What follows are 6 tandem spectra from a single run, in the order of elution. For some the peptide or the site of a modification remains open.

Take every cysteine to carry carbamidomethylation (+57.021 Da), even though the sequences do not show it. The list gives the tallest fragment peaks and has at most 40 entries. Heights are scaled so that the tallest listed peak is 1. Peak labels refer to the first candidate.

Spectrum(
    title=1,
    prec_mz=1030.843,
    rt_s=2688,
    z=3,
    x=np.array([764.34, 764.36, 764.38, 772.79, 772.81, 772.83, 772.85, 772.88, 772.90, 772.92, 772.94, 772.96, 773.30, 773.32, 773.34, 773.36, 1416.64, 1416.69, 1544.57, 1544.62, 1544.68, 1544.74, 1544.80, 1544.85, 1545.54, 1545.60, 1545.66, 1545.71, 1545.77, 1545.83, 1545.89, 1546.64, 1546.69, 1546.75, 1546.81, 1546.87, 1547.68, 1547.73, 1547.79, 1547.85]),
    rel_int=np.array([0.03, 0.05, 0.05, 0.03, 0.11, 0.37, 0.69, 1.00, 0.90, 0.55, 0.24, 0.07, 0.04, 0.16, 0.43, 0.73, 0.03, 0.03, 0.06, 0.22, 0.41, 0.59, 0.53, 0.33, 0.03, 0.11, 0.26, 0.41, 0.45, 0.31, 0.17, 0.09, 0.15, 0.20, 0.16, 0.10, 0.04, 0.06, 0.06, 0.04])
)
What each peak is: -
Candidate: no peptide assigned
Measured neutral mass: 3089.507 Da

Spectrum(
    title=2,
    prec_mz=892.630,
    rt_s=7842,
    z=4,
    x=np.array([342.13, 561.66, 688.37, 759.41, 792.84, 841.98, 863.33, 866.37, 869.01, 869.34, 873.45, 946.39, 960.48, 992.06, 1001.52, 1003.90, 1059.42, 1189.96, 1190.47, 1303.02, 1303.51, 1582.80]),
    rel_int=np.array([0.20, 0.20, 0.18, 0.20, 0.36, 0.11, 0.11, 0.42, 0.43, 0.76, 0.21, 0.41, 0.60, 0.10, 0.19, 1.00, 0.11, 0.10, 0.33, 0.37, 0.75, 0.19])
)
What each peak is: 792.84 is y13^2; 866.37 is y14^2 +F; 946.39 is y15^2 +C; 1003.90 is y16^2 +D; 1189.96 is y19^2 +DEQ; 1303.02 is y21^2 +PE; 869.01 is y21^3; 688.37 is b6; 759.41 is b7 +A; 873.45 is b8 +N; 960.48 is b9 +S; 1059.42 is y17-NH3^2; 342.13 is internal-PED; 869.34 is y21^3 isotope; 1190.47 is y19^2 isotope; 1303.51 is y21^2 isotope
Candidate: MKVSLEANSPEDEQDCFSDNTHYSHFYDAK as its M+3 isotope
Reliability: more likely than not
Alternatives: MKVSLEANSPEDEQ[Deamidated]DCFSDNTHYSHFYDAK as its M+2 isotope, less likely
Either deamidation, or the instrument picked a heavier isotope.
Measured neutral mass: 3566.491 Da (M+3 peak)

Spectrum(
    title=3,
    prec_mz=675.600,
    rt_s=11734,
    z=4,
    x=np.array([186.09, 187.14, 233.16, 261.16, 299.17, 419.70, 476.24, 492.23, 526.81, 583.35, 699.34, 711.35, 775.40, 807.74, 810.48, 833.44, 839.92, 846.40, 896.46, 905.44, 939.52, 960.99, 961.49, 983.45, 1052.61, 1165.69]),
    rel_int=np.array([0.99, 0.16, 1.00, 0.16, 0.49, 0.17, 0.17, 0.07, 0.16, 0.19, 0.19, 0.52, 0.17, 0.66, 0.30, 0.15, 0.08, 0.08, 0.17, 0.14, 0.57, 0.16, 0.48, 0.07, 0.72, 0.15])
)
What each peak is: 699.34 is y5; 846.40 is y6 +F; 983.45 is y7 +H; 492.23 is y7^2; 711.35 is y11^2; 775.40 is y12^2 +K; 839.92 is y13^2 +E; 896.46 is y14^2 +L; 960.99 is y15^2 +E; 261.16 is b2 +LF; 233.16 is a2; 961.49 is y15^2 isotope
Candidate: LFQEFLELEKPDLIHFHCVQR as its M+1 isotope
Reliability: highly likely
Backbone bonds with an ion: 9 of 20
Measured neutral mass: 2698.371 Da (M+1 peak)

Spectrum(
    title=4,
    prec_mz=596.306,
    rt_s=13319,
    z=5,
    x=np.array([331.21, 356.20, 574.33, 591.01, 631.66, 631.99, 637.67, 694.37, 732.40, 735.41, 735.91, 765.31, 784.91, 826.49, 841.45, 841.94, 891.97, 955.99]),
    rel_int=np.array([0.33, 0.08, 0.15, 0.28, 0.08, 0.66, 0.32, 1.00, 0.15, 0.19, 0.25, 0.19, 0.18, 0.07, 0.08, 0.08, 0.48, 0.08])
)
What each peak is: 331.21 is y3 +GVR; 574.33 is y5 +KD; 356.20 is y6^2 +H; 784.91 is y12^2; 841.45 is y13^2 +L; 891.97 is y14^2 +T; 955.99 is y15^2 +Q; 637.67 is y15^3; 694.37 is y17^3 +GL; 765.31 is b6-H2O
Candidate: DQQFTYLGLQTLYDRYFIHKDGVR as its M+1 isotope
Reliability: highly likely
Backbone bonds with an ion: 8 of 23
Measured neutral mass: 2976.494 Da (M+1 peak)

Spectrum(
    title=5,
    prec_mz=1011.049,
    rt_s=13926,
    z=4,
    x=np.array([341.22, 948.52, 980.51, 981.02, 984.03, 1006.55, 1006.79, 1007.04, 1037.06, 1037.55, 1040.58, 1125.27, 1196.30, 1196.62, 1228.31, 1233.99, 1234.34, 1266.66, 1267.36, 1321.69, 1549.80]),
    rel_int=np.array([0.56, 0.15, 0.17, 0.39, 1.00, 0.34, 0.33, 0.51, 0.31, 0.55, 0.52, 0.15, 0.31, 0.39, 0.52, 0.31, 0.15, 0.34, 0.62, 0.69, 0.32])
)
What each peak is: 948.52 is y19^2; 984.03 is y20^2 +A; 1040.58 is y21^2 +I; 341.22 is b3 +LQV; 980.51 is b17^2; 1037.06 is b18^2 +I; 981.02 is b17^2 isotope; 1037.55 is b18^2 isotope
Candidate: LQVIVDHALKGEHYDQLIAADNAAGNQVVRDAIAALVK as its M+2 isotope
Reliability: about even
Alternatives: IQVIVDHALKGEHYDQLIAADNAAGNQVVRDAIAALVK as its M+2 isotope, less likely
Mass alone cannot separate the I and L versions.
Measured neutral mass: 4040.167 Da (M+2 peak)

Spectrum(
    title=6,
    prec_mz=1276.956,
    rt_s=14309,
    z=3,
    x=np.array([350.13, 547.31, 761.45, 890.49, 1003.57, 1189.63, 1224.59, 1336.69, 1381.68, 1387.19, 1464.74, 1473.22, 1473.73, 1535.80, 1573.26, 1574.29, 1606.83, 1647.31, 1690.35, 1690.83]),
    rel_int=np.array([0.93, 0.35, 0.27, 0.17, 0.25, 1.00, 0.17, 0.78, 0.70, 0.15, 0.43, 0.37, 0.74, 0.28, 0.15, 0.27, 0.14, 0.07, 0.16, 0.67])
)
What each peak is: 547.31 is y5; 761.45 is y7 +TL; 890.49 is y8 +E; 1003.57 is y9 +L; 1189.63 is y11 +GE; 1336.69 is y12 +F; 1464.74 is y13 +Q; 1535.80 is y14 +A; 1606.83 is y15 +A; 1387.19 is y27^2; 1473.22 is y29^2 +GD; 1573.26 is y31^2 +SL; 1690.35 is y33^2 +SF; 350.13 is b3 +AYD; 1381.68 is b13; 1473.73 is y29^2 isotope
Candidate: AYDVSFSLGDGLRPGSIADANDAAQFGELETLGELTK as its M+1 isotope
Reliability: about even
Alternatives: AYDVSFSLGDGLRPGSIADAN[Deamidated]DAAQFGELETLGELTK, less likely
Either deamidation, or the instrument picked a heavier isotope.
Measured neutral mass: 3827.846 Da (M+1 peak)

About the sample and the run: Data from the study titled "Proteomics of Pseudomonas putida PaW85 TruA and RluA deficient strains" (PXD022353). In terms of species, the sample is from Pseudomonas putida KT2440. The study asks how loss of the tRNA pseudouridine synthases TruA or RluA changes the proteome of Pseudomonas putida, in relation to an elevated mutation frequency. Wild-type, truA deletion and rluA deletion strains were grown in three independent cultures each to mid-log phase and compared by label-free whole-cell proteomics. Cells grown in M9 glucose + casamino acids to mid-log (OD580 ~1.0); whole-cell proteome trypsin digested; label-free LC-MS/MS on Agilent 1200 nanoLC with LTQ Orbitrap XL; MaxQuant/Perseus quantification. Sample conditions: strain: PaW85 (KT2440 isogenic); material: whole cells; genotype: wild type; medium: M9 glucose + casamino acids; time: mid-log phase. Digestion was done with trypsin. The experiment used LTQ Orbitrap XL as its mass spectrometer.